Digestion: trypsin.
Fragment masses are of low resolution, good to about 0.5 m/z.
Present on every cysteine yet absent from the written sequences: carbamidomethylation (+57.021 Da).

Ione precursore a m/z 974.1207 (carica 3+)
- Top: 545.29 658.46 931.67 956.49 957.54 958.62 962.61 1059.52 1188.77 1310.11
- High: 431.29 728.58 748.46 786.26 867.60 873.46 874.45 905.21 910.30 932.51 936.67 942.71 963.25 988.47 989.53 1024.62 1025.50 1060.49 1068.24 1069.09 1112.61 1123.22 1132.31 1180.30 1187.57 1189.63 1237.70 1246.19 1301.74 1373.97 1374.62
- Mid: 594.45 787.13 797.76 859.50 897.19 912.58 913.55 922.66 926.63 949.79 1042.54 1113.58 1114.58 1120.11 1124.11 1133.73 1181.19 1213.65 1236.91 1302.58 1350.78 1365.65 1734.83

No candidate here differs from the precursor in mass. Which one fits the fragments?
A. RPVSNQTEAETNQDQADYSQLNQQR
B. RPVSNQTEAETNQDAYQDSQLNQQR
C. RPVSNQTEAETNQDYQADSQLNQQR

RPVSNQTEAETNQDYQADSQLNQQR (C). Totals of matched b and y ions: 20 for A, 20 for B and 25 for C.

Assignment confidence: confident, 99%
Marked peaks: 431.29 is y3 | 545.29 is y4 | 594.45 is y10(2+) | 658.46 is y5 | 728.58 is b13(2+) | 786.26 is b14(2+) or y6 | 797.76 is y13(2+) | 867.60 is b15(2+) | 873.46 is y7 | 874.45 is y7 M+1 | 905.21 is y15(2+) | 912.58 is b8 | 922.66 is b16-H2O(2+) | 931.67 is b16(2+) | 988.47 is y8 | 1024.62 is b18(2+) | 1042.54 is y9-NH3 | 1059.52 is y9 | 1060.49 is y9 M+1 | 1068.24 is b19(2+) | 1112.61 is b10 | 1113.58 is b10 M+1 | 1120.11 is y19(2+) | 1132.31 is b20(2+) | 1187.57 is y10 | 1188.77 is b21(2+) | 1213.65 is b11 | 1350.78 is y11 | 1373.97 is b24(2+)